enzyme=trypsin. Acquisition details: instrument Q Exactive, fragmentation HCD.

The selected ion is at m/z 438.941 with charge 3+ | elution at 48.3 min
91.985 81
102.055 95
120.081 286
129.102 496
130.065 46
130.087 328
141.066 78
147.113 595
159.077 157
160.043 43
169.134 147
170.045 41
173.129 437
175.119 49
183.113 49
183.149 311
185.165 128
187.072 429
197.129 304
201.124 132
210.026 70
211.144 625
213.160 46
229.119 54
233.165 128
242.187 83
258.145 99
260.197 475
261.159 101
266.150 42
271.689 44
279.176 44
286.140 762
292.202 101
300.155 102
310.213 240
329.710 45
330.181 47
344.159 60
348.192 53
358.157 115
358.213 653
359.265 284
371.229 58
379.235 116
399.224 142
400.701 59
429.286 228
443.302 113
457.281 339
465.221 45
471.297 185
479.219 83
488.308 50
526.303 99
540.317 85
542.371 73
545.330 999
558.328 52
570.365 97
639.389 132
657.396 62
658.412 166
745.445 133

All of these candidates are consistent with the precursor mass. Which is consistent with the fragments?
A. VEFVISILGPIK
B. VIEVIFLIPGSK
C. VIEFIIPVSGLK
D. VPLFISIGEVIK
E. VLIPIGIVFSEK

(D)
b and y ions matched to peaks: 3 for A, 2 for B, 3 for C, 13 for D and 2 for E.

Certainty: secure, 99%
Fragment assignments:
102.055  imm. E
120.081  imm. F
129.102  y1-H2O
130.087  y1-NH3
147.113  y1
159.077  int GE-CO
169.134  a2
173.129  int IS-CO
183.113  int IS-H2O
183.149  int PL-CO
185.165  int VI-CO
187.072  int GE
197.129  b2
201.124  int IS
211.144  int PL
213.160  int VI
229.119  int EV
233.165  int LF-CO
242.187  y2-H2O
258.145  int SIG
260.197  y2
261.159  int LF
286.140  int GEV
292.202  b3-H2O
300.155  int IGE
310.213  b3
329.710  y6^2+
330.181  int FIS-H2O
348.192  int FIS
358.213  int PLF
359.265  y3
371.229  int ISIG
399.224  int IGEV
429.286  a4
457.281  b4
471.297  int PLFI
488.308  y4
542.371  a5
545.330  y5
558.328  int PLFIS
570.365  b5
639.389  b6-H2O
657.396  b6
658.412  y6
745.445  y7